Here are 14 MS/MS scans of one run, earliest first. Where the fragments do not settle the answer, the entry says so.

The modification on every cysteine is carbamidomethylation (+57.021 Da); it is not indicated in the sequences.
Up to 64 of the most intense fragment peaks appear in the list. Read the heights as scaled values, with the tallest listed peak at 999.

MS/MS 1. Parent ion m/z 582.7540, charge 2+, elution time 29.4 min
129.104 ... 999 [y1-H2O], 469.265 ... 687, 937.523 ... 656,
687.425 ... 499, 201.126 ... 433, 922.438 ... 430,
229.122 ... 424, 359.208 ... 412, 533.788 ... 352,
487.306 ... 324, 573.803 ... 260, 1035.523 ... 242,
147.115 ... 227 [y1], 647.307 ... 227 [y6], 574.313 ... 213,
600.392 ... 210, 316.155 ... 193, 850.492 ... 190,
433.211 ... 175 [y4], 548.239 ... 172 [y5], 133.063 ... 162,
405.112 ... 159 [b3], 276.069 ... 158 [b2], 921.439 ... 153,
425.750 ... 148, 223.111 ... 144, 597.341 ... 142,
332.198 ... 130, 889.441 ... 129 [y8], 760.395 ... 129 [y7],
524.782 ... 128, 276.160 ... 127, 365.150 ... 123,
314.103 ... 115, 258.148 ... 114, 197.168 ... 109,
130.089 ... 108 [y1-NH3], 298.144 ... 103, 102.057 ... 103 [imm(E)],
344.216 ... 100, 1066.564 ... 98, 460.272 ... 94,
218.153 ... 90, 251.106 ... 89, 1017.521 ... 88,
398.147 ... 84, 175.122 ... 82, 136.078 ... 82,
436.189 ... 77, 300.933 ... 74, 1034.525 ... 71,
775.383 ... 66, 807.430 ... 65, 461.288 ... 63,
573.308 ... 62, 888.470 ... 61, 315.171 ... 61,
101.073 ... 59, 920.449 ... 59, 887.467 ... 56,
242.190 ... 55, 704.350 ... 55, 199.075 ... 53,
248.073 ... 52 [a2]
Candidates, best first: {"DCEIVDGNDK": "90%"}
Explained intensity: 23%
Probably co-isolated: VESYSIKPSR (2+), giving y1 175.122, b2 229.122, b3 316.155, y3 359.208, y4 487.306, y5 600.392, y6 687.425, y7 850.492, y8 937.523, y9 1066.564

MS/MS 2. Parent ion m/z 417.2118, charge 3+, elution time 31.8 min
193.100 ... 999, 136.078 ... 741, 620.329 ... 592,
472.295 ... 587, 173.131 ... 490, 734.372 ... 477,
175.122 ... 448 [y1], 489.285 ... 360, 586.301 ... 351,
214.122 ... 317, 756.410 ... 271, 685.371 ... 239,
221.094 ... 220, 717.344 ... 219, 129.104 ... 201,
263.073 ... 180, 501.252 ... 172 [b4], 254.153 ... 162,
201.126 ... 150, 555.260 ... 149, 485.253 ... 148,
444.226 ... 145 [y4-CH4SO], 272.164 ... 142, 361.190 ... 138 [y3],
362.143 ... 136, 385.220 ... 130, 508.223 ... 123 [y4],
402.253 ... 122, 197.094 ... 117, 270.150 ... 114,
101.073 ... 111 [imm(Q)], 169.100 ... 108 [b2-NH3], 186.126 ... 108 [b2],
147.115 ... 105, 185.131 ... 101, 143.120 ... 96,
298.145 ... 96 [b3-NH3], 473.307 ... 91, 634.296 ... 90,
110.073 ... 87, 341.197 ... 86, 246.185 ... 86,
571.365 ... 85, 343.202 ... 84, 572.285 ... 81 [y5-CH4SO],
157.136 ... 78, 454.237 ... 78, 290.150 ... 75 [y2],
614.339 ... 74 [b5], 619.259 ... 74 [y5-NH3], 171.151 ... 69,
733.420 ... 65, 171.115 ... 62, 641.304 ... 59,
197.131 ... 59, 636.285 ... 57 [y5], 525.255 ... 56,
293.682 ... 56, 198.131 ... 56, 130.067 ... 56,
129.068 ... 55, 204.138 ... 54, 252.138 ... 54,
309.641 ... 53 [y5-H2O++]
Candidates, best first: {"KGEWIQM(ox)ADR": "90%"}
Explained intensity: 17%
Probably co-isolated: GYASIAVTGSHGK (3+), giving y1 147.115, y2 204.138, b2 221.094, y3 341.197, y5 485.253, y6 586.301, y7 685.371, y8 756.410

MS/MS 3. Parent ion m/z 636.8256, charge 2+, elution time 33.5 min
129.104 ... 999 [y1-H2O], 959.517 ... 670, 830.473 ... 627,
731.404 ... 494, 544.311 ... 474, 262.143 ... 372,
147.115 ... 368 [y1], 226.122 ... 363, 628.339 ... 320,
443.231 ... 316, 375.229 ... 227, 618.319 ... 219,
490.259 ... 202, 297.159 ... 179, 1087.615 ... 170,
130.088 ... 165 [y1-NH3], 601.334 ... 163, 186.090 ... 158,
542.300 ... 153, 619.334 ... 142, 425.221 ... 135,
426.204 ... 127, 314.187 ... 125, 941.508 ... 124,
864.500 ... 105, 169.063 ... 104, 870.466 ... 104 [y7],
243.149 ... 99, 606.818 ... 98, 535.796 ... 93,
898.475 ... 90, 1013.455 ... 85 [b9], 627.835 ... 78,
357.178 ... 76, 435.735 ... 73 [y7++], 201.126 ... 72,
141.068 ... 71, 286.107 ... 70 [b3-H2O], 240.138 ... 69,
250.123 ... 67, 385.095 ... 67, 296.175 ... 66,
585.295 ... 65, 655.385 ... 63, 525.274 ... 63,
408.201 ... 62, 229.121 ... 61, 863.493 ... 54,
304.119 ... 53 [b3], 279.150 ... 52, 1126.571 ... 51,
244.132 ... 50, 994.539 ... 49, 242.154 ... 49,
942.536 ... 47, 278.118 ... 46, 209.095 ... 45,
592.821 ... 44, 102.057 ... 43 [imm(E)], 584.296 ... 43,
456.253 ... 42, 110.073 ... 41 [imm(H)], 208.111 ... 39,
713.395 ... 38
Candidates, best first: {"SSEVHCIEAIK": "90%"}
Explained intensity: 20%
Probably co-isolated: ANKEVLQDIDK (2+), giving b2 186.090, y2 262.143, b3 314.187, y3 375.229, b4 443.231, y4 490.259, b5 542.300, y5 618.319, b6 655.385, y6 731.404, y7 830.473, b8 898.475, y8 959.517, y9 1087.615

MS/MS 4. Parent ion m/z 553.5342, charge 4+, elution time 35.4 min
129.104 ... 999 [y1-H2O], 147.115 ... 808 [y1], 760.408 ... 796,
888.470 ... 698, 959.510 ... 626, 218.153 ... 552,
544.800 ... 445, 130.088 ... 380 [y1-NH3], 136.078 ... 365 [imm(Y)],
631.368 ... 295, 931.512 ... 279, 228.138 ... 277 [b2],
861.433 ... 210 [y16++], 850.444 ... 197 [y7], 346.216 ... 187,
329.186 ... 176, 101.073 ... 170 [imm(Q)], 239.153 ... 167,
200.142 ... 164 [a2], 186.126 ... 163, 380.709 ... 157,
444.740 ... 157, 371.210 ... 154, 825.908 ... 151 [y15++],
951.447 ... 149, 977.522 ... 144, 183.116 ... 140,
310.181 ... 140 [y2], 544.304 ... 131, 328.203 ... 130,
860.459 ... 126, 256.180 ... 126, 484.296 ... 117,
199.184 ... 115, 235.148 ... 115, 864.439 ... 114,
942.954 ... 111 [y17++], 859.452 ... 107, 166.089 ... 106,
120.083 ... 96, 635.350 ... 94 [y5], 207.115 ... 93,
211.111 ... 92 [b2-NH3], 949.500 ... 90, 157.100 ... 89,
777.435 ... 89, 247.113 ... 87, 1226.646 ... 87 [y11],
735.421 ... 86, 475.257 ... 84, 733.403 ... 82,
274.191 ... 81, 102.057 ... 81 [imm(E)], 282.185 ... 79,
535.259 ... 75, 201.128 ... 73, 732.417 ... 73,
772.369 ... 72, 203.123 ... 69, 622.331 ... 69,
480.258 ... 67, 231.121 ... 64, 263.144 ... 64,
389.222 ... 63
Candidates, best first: {"LNVYAGTEHPHAAQSPVEYK": "90%"}
Explained intensity: 35%

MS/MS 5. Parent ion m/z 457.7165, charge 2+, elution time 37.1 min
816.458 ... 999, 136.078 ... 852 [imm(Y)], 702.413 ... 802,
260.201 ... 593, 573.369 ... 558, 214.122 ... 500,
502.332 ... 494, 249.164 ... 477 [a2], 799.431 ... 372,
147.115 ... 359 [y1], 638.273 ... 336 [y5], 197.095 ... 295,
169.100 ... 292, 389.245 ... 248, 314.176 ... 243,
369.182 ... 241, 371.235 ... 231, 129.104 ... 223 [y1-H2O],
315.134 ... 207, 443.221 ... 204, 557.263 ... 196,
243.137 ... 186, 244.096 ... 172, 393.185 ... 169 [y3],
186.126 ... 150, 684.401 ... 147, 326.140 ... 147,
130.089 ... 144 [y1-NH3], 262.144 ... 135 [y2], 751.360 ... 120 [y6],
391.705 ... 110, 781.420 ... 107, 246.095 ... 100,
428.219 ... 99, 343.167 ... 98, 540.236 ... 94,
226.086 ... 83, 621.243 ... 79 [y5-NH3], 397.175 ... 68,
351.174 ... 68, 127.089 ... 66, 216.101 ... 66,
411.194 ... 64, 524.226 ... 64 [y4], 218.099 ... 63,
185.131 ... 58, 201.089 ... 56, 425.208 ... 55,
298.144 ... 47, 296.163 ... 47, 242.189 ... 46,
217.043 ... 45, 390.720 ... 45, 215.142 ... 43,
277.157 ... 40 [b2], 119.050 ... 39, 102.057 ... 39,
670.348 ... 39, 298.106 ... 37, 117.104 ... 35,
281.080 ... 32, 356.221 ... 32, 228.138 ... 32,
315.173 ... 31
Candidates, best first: {"YINMMDK": "99%"}
Explained intensity: 25%
Probably co-isolated: VNEALEIK (2+), giving b2 214.122, y2 260.201, b3 343.167, y3 389.245, y4 502.332, y5 573.369, y6 702.413, y7 816.458

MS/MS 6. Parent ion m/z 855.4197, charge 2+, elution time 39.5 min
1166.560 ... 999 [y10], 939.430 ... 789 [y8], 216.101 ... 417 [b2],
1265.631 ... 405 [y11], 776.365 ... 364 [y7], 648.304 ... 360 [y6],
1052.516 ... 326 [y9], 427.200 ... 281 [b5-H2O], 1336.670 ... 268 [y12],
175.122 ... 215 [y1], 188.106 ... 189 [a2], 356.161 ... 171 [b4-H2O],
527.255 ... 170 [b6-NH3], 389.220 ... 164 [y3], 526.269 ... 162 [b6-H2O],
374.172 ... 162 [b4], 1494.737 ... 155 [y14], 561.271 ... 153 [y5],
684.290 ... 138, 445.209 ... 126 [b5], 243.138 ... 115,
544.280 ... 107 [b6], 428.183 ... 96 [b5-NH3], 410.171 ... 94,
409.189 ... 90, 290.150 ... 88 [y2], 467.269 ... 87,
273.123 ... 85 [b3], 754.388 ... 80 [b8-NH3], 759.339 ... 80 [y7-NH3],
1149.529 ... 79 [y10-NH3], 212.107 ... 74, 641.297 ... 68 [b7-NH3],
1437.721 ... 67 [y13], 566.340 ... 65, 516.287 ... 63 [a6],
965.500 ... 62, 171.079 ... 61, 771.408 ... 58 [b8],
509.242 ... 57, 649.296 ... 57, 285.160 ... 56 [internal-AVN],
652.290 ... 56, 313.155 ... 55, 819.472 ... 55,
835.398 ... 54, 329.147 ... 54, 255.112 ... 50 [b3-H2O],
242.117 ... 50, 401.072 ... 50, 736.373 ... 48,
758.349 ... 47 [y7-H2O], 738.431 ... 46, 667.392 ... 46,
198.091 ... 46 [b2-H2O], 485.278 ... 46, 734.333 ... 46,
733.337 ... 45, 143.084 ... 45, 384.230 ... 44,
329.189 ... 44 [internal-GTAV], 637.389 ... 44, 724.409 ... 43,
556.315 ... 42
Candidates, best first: {"NTGTAVNLYQSGDVDR": "99%"}
Explained intensity: 80%

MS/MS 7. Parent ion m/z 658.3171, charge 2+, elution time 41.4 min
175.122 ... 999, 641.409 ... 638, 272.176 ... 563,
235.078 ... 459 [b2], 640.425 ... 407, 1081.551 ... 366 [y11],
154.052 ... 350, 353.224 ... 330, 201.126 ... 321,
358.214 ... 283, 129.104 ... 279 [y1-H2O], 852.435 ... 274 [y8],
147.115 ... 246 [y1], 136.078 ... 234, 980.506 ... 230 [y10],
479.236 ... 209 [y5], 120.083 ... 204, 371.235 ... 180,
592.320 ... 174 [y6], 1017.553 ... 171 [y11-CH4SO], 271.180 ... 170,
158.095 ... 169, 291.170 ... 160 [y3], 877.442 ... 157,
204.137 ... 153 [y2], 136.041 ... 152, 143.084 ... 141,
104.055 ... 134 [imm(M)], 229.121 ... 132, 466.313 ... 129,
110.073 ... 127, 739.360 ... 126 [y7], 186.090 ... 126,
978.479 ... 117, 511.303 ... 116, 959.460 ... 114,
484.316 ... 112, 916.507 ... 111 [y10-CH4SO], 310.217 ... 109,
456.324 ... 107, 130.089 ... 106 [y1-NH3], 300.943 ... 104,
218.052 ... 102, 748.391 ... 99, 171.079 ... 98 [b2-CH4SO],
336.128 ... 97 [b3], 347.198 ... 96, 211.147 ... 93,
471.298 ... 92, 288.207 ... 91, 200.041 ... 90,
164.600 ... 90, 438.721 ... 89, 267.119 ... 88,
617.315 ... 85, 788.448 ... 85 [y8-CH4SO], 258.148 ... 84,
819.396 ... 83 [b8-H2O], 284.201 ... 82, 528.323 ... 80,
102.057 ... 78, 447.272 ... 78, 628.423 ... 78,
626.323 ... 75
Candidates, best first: {"SM(ox)TGALM(ox)LGMSGK": "99%"}
Explained intensity: 30%

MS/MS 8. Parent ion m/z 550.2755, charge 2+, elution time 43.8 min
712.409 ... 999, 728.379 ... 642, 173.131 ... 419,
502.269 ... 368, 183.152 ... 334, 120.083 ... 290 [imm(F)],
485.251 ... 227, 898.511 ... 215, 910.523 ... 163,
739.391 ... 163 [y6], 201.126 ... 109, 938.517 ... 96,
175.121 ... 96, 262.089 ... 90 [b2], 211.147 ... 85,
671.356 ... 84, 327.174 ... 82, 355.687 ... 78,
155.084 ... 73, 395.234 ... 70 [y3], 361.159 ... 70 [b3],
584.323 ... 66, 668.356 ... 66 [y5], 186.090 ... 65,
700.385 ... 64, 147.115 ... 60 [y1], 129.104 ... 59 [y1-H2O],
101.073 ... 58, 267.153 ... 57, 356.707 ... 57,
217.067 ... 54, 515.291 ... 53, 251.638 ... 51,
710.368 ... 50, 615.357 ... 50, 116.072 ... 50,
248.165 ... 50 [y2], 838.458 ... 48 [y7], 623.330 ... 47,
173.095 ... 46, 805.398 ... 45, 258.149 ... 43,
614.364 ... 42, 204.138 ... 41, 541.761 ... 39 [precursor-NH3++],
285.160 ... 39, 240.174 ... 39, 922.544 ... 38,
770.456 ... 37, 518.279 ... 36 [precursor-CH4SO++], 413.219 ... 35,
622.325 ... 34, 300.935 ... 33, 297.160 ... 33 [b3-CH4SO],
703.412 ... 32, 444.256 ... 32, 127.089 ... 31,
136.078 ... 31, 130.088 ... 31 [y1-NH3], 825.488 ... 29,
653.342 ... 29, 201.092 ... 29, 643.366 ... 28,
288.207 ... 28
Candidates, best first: {"M(ox)NVACIFTK": "90%"}
Explained intensity: 17%
Probably co-isolated: RAGAEVSGPIPLPTER (3+), giving y1 175.121, b5 485.251, y4 502.269, b6 584.323, y5 615.357, b7 671.356, y6 712.409, b8 728.379, y8 922.544, b10 938.517

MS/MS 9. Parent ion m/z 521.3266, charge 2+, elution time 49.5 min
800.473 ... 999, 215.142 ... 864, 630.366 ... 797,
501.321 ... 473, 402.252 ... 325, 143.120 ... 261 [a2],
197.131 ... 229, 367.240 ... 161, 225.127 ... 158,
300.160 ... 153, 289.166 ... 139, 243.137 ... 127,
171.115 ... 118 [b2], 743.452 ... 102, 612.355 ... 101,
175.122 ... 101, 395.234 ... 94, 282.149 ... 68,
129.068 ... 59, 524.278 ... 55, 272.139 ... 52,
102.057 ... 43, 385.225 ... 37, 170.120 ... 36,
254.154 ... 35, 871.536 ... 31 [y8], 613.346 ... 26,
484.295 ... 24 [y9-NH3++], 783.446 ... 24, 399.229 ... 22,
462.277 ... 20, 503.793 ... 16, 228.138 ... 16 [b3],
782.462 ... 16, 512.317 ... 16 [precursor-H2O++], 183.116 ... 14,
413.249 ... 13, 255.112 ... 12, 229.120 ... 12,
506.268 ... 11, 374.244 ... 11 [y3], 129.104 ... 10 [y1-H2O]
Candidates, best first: {"GIGDVLIVQK": "90%"}
Explained intensity: 8%

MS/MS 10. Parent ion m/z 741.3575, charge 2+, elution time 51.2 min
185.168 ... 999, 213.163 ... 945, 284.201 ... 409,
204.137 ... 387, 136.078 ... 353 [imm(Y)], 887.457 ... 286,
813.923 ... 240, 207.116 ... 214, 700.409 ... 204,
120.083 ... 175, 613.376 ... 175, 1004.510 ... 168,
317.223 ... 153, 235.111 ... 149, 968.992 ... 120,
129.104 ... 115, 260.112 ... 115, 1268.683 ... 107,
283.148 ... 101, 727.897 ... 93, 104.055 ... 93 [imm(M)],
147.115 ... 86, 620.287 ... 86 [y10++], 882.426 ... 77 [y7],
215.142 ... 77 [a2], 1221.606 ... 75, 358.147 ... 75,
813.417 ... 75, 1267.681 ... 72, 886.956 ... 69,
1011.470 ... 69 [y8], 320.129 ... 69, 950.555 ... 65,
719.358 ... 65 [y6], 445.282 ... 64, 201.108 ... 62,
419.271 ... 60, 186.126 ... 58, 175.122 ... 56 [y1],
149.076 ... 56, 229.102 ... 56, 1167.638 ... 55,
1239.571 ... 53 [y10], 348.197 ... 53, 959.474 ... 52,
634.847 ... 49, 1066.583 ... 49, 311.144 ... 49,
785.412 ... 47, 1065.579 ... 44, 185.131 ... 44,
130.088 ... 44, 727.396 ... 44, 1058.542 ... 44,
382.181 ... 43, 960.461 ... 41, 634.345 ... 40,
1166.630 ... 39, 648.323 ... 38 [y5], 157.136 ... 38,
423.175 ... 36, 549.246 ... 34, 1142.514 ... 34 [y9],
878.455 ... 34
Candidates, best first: {"ELPMEYAVEMNR": "90%"}
Explained intensity: 13%

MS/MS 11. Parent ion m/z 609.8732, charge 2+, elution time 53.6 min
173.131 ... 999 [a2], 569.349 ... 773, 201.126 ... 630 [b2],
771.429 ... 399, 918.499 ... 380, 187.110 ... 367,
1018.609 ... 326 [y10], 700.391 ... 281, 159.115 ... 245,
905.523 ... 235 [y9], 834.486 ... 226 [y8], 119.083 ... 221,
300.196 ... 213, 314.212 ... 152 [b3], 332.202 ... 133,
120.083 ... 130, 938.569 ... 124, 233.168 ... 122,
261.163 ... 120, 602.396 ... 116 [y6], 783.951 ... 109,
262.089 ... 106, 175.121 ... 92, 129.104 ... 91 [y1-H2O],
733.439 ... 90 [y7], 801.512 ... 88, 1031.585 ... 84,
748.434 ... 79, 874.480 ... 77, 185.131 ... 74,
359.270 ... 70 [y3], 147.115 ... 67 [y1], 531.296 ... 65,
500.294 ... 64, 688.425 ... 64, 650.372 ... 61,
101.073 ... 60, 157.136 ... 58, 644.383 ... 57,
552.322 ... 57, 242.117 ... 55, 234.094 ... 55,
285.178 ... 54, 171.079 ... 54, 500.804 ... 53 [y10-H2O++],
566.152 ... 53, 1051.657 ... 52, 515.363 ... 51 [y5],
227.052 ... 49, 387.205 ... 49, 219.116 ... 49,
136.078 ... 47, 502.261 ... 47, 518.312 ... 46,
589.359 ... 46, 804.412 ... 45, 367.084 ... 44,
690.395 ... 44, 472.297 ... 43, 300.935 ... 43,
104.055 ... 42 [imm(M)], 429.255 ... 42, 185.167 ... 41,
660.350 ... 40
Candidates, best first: {"TVLATMSGVLVK": "90%"}
Explained intensity: 36%

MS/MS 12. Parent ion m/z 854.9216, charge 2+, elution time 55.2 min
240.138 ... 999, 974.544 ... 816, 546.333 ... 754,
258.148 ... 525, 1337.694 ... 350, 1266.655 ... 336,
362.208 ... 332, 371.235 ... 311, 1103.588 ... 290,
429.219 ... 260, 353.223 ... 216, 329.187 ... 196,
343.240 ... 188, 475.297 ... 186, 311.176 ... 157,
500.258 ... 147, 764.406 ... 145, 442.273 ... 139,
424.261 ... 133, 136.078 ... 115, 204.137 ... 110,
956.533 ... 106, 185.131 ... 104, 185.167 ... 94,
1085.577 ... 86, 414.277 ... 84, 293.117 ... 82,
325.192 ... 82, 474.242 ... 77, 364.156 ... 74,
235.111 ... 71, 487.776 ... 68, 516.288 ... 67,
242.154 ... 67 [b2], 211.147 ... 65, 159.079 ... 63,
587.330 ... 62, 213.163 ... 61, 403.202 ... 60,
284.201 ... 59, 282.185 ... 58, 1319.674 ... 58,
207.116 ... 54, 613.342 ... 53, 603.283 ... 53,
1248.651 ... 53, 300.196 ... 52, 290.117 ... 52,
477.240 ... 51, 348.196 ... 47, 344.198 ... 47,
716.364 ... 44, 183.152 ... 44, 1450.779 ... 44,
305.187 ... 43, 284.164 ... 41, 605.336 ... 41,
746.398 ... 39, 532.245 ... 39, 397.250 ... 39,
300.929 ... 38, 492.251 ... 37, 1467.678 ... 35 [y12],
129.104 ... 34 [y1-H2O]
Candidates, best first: {"IQEEEIDAEIMNFK": "60%", "other": "40%"}

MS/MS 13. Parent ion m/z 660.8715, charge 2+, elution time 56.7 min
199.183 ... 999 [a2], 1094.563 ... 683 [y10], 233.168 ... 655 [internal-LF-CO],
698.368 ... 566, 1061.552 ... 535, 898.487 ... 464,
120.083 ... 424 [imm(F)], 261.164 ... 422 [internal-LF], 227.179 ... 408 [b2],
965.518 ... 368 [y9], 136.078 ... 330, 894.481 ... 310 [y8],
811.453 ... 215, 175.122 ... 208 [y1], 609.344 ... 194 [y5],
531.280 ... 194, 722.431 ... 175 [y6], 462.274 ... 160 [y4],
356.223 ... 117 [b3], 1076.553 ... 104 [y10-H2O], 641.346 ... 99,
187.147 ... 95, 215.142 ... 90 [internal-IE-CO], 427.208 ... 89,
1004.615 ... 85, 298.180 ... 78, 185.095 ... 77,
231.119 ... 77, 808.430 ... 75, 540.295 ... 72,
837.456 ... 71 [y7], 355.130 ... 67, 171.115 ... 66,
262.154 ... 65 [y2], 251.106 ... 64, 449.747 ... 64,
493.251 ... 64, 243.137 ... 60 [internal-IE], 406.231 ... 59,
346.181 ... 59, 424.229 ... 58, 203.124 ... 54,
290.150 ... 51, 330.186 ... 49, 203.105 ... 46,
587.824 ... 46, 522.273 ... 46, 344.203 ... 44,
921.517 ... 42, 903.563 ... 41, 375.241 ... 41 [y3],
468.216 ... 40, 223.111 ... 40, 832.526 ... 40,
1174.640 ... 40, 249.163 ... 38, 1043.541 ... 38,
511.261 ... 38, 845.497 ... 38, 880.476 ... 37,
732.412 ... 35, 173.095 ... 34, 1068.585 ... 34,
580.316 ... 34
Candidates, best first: {"LIEAGDLFSISR": "99%"}
Explained intensity: 55%

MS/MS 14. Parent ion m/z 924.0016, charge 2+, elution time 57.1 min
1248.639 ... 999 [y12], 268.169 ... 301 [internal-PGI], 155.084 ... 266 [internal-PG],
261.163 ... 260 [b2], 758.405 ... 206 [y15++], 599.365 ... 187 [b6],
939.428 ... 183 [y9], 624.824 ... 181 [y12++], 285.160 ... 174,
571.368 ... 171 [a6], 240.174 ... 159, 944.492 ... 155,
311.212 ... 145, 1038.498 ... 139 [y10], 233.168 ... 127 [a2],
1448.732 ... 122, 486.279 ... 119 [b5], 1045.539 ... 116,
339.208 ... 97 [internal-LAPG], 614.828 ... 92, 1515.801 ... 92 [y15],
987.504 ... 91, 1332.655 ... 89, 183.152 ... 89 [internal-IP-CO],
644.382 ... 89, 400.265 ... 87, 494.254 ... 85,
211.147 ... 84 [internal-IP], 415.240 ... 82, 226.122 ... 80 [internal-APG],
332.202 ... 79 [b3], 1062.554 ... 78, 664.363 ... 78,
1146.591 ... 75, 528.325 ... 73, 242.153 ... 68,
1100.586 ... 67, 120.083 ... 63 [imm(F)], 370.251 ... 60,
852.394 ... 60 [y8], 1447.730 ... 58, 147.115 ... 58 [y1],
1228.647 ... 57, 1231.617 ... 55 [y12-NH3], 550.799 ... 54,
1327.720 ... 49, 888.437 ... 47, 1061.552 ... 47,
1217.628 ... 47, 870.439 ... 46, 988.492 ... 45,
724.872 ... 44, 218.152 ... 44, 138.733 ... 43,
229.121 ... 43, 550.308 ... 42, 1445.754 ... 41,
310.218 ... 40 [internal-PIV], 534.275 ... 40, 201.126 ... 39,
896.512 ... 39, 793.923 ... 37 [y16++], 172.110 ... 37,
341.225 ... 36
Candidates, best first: {"FLAPGIPIVSSNNFEGGK": "90%"}
Explained intensity: 58%

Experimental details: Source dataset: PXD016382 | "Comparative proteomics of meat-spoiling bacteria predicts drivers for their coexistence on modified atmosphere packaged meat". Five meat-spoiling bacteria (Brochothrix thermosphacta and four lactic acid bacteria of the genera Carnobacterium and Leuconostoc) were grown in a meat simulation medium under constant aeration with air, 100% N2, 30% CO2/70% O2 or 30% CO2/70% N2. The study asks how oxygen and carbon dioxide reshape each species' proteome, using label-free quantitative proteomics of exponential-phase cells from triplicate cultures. Recorded for this sample: material: bacterial cells; medium: meat simulation medium; time: exponential growth phase. The digest was prepared with trypsin. MS instrument: Q Exactive HF-X | fragmentation: HCD.